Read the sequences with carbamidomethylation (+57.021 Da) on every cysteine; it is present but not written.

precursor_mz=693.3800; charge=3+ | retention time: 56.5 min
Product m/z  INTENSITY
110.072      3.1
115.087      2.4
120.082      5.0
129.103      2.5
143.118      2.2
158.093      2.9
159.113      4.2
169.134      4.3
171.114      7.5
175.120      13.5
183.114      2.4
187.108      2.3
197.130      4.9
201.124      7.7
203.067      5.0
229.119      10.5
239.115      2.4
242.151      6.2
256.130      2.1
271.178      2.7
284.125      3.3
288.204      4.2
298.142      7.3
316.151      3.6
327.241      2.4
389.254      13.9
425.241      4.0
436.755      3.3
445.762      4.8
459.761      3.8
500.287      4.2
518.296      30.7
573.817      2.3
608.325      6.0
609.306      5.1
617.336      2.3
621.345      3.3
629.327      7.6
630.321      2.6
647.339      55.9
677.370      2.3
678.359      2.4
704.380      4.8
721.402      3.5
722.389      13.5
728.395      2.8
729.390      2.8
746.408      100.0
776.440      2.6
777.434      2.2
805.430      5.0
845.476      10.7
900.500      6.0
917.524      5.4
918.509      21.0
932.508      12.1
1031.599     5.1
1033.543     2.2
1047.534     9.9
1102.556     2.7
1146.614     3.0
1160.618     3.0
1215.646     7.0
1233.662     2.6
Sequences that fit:
#1 LGALQ(+0.98)HTPVLDSVVEETLR (0.99)
PTMs: deamidation on Q5; Bond coverage: 14 of 18; Protein: 7-alpha-hydroxycholest-4-en-3-one 12-alpha-hydroxylase (CYP8B1, Q9UNU6); Measured neutral mass: 2077.118 Da; Order taken from the database: L1-G2, L4-H6, P8-V9
Annotation: imm(H) 110.072, a2 143.118, y1-NH3 158.093, int. SV-CO 159.113, int. PV-CO 169.134, b2 171.114, y1 175.120, int. SV 187.108, int. PV 197.130, int. LD-CO 201.124, int. DS 203.067, int. LD 229.119, int. HT 239.115, b3 242.151, y2-NH3 271.178, y2 288.204, int. LDS-H2O 298.142, int. LDS 316.151, y3 389.254, int. PVLD 425.241, b9²⁺ 459.761, y4-H2O 500.287, y4 518.296, b11²⁺ 573.817, b12-H2O²⁺ 608.325, b12²⁺ 617.336, b6 621.345, y5-H2O 629.327, y5-NH3 630.321, y5 647.339, b7-H2O 704.380, b7 722.389, y6-H2O 728.395, y13²⁺ 729.390, y6 746.408, y7 845.476, b9-H2O 900.500, b9 918.509, y8 932.508, b10 1031.599, y9 1047.534, b11 1146.614, y10 1160.618, b12-H2O 1215.646, b12 1233.662

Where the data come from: Species sampled: Homo sapiens. For digestion, trypsin was used. Fragmentation method: HCD.